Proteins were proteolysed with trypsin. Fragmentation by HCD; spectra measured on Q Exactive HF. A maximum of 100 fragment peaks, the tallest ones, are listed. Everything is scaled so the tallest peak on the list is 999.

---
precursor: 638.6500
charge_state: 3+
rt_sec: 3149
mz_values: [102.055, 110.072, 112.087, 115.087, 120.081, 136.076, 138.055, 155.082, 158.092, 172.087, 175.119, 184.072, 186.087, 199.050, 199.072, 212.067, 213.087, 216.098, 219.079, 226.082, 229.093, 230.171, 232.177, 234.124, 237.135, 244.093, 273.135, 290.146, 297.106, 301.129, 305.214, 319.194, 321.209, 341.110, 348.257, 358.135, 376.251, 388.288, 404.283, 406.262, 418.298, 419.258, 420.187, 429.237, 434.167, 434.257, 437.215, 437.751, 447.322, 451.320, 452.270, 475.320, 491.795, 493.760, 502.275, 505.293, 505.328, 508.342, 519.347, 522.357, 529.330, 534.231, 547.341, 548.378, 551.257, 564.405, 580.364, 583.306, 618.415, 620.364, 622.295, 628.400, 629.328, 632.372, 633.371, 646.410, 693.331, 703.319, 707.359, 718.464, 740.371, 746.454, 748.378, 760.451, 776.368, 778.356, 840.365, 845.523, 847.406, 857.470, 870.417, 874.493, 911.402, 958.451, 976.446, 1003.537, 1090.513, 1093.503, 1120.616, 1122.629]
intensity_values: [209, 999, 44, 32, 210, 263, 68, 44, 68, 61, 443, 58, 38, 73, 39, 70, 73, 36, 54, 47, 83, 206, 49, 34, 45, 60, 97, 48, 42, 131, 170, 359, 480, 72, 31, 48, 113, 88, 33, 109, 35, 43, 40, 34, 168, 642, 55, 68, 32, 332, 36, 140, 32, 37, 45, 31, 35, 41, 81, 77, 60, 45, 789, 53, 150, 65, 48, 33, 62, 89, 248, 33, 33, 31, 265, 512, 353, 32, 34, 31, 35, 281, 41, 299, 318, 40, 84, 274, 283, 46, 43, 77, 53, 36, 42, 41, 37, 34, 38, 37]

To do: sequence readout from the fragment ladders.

The precursor at m/z 638.6500 with charge 3+ has a neutral mass of 1912.928 Da.

In the y series, reading runs from the C-terminus and begins at water plus a proton (19.018):
y1 175.119: +156.101 = R
y2 290.146: +115.027 = D
y3 437.215: +147.069 = F
y4 551.257: +114.042 = N
y5 622.295: +71.038 = A
y6 693.331: +71.036 = A
y7 840.365: +147.034 = M(+15.99)
y8 911.402: +71.037 = A
Spacing between the final y ion and MH+: 1002.53 = a gap, not read here

The b series is read from the N-terminus and starts from a proton (1.007):
b1 434.257: +433.250 = E with the terminal +304.21
b2 547.341: +113.084 = L/I
b3 646.410: +99.069 = V
b4 760.451: +114.041 = N
b5 874.493: +114.042 = N
b6 1003.537: +129.044 = E

For the matched peptide, [+304.2071]-ELVNNEAM[+15.9949]AANFDR, the calculated mass is 1912.927 Da. The mass differences alone cannot distinguish L from I.

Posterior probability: 0.99
Ion assignments: 175.119 = y(1) | 290.146 = y(2) | 437.215 = y(3) | 551.257 = y(4) | 622.295 = y(5) | 693.331 = y(6) | 840.365 = y(7) | 911.402 = y(8) | 434.257 = b(1) | 547.341 = b(2) | 646.410 = b(3) | 760.451 = b(4) | 874.493 = b(5) | 1003.537 = b(6) | 158.092 = y(1)-17 | 420.187 = y(3)-17 | 534.231 = y(4)-17 | 776.368 = y(7)-64 | 847.406 = y(8)-64 | 976.446 = y(9)-64 | 529.330 = b(2)-18 | 628.400 = b(3)-18 | 857.470 = b(5)-17 | 406.262 = a(1) | 519.347 = a(2) | 618.415 = a(3) | 358.135 = int NNE | 102.055 = imm. E | 112.087 = imm. R-17 | 120.081 = imm. F | 305.214 = cleaved tag